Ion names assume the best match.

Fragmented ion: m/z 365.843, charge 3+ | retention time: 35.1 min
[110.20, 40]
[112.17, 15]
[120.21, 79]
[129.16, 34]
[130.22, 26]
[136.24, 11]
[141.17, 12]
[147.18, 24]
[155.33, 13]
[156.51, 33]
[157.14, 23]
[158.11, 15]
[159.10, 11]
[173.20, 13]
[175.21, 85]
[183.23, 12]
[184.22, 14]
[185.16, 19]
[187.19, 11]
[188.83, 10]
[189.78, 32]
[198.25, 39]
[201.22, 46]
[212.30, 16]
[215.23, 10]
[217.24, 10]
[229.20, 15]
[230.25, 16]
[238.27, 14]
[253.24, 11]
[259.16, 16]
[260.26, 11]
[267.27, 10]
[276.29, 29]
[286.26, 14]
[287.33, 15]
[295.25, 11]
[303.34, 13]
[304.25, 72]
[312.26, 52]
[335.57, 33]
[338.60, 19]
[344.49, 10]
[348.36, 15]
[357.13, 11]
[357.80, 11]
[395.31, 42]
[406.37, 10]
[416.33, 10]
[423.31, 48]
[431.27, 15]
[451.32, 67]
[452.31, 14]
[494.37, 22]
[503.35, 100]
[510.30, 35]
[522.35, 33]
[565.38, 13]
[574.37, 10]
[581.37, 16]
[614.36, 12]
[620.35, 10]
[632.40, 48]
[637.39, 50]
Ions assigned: y1+ at 175.21, y2+ at 312.26, y4+ at 574.37, b2+ at 304.25, b3+ at 451.32, b4+ at 522.35, b5+ at 637.39, y2-NH3+ at 295.25, b2-H2O+ at 286.26, a1+ at 129.16, a2+ at 276.29, a3+ at 423.31, imm H at 110.20, imm F at 120.21, b3+ M+1 at 452.31
Proposed peptide: RFFADM(ox)HR
Chance of being right: 95%
Elemental formula: C48H70N16O12S
Share of listed intensity explained: 40%
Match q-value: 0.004
Precursor neutral mass: 1094.507 Da

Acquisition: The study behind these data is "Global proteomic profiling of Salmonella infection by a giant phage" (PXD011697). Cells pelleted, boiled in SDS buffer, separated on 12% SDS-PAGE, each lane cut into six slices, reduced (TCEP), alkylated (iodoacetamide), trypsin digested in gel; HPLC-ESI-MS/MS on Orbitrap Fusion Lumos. The sample: organism: Salmonella enterica serovar Typhimurium; material: cells; medium: M9CA medium with glucose. Protease for the digest: trypsin. Instrument of acquisition: Orbitrap Fusion Lumos. Expect fragment mass errors of up to 0.5 m/z.